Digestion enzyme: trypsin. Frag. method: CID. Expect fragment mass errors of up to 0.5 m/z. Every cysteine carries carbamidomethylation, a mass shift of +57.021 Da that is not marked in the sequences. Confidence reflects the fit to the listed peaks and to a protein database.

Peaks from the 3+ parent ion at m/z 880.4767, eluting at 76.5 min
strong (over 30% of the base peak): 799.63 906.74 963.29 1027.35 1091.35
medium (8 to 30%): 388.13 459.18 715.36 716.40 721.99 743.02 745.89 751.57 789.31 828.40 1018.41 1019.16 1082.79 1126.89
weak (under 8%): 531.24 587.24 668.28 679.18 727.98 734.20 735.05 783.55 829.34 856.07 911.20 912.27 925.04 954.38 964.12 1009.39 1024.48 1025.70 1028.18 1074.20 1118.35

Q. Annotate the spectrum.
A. 388.13 -> b3, 459.18 -> b4, 531.24 -> y5, 587.24 -> b5, 668.28 -> y6, 715.36 -> b6, 743.02 -> y13++, 751.57 -> y20+++, 789.31 -> y21+++, 799.63 -> y14++, 828.40 -> b7, 829.34 -> b7 isotope, 856.07 -> y15++, 906.74 -> y16++, 963.29 -> y17++, 1018.41 -> y18-H2O++ or y18-NH3++, 1024.48 -> b9-H2O, 1027.35 -> y18++, 1091.35 -> y19++, 1126.89 -> y20++

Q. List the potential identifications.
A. [-17.0265]-QYLAQQLTLLQDLFSLLHTASPR, probability 99%

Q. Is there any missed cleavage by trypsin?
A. None were missed.